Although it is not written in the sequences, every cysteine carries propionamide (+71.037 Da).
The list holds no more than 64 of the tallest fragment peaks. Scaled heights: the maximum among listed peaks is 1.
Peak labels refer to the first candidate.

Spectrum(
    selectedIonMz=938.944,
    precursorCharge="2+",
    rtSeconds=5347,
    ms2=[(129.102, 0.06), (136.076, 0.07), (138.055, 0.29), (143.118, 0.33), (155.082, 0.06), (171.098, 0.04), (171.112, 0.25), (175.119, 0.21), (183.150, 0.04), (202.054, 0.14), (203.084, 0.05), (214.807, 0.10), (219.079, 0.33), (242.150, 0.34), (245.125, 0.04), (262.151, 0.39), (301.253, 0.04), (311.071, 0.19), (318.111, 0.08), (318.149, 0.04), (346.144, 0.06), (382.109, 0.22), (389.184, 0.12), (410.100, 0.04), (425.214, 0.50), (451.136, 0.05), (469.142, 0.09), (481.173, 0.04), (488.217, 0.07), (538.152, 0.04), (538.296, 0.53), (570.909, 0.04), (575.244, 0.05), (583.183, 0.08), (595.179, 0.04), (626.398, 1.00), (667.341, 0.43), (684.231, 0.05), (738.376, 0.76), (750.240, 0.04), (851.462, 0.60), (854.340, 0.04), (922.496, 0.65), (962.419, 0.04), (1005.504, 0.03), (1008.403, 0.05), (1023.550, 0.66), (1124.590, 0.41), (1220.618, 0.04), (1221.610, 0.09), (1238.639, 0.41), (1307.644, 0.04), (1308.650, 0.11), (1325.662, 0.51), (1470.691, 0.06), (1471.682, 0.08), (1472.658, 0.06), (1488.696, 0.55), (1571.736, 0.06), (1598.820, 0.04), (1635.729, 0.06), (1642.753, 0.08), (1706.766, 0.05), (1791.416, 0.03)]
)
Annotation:
- 175.119: y1 +R
- 262.151: y2 +S
- 425.214: y3 +Y
- 538.296: y4 +L
- 667.341: y5 +E
- 738.376: y6 +A
- 851.462: y7 +I
- 922.496: y8 +A
- 1023.550: y9 +T
- 1124.590: y10 +T
- 1238.639: y11 +N
- 1325.662: y12 +S
- 1488.696: y13 +M[+31.9898]
- 1635.729: y14 +M[+15.9949]
- 1706.766: y15 +A
- 171.112: b2 +AV
- 242.150: b3 +A
- 389.184: b4 +M[+15.9949]
- 854.340: b8
- 245.125: y2-NH3
- 1220.618: y11-H2O
- 1221.610: y11-NH3
- 1307.644: y12-H2O
- 1308.650: y12-NH3
- 1470.691: y13-H2O
- 1471.682: y13-NH3
- 1571.736: y14-CH4SO
- 488.217: b5-CH4SO
- 575.244: b6-CH4SO
- 962.419: b10-CH4SO
- 1008.403: b10-H2O
- 143.118: a2
- 219.079: internal AM[+15.9949]
- 311.071: internal M[+15.9949]M[+31.9898]
- 318.149: internal VAM[+15.9949]
- 382.109: internal AM[+15.9949]M[+31.9898]
- 469.142: internal AM[+15.9949]M[+31.9898]S
- 136.076: immonium Y
Potential peptides:
- AVAM[+15.9949]M[+31.9898]SNTTAIAELYSR (90%)
Formula: C77H129N21O29S2
Calculated monoisotopic mass: 1875.8706 Da
Bonds covered: 15 of 16
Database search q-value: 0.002

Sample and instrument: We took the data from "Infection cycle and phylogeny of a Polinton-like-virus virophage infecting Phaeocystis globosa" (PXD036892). The study isolates and characterises a virophage (PgVV-14T) that co-infects the alga Phaeocystis globosa together with the giant virus PgV-14T. Proteomics was done on purified viral particles, a virophage-only lysate, and infected versus control cells at early, middle and late infection (4, 6 and 8 h). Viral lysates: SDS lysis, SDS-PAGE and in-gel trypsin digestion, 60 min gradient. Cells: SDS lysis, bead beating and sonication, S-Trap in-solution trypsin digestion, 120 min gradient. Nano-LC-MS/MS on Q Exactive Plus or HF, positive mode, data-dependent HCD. The sample: method: Q Exactive HF. Digestion of the proteins employed trypsin. Ions fragmented via HCD.